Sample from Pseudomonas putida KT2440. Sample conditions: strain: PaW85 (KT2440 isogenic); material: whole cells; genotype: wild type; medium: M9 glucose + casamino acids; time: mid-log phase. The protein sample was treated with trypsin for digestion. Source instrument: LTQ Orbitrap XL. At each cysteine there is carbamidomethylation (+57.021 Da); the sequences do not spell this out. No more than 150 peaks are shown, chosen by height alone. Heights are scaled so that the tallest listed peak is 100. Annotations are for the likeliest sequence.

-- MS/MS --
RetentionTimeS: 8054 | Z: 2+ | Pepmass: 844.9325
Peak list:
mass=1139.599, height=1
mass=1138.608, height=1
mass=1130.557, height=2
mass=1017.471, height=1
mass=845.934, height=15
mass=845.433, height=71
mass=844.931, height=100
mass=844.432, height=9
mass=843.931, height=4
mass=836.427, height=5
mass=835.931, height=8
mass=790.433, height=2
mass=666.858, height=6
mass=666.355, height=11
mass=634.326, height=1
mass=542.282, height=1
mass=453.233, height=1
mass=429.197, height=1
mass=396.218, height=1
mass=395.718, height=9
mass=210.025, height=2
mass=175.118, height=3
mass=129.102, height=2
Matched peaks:
m/z 175.118: y1
m/z 429.197: b4
m/z 453.233: y7++
m/z 542.282: b5
m/z 634.326: y5
m/z 666.355: y11++
m/z 666.858: y11++ M+1
m/z 790.433: y6
m/z 835.931: parent-H2O++
m/z 836.427: parent-H2O++ M+1
m/z 844.931: parent++
m/z 845.433: parent++ M+1
m/z 845.934: parent++ M+2
m/z 1017.471: y8-NH3
m/z 1130.557: y9-NH3
Peptide call: ELDAILEDRPQYAR
Confidence: 0.99
Modifications: none
Error: -1.5 ppm
Bond coverage: 7 of 13
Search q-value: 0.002
Precursor neutral mass: 1687.850 Da
Order not fixed by the main ion series: E1-D3, L6-E7, P10-A13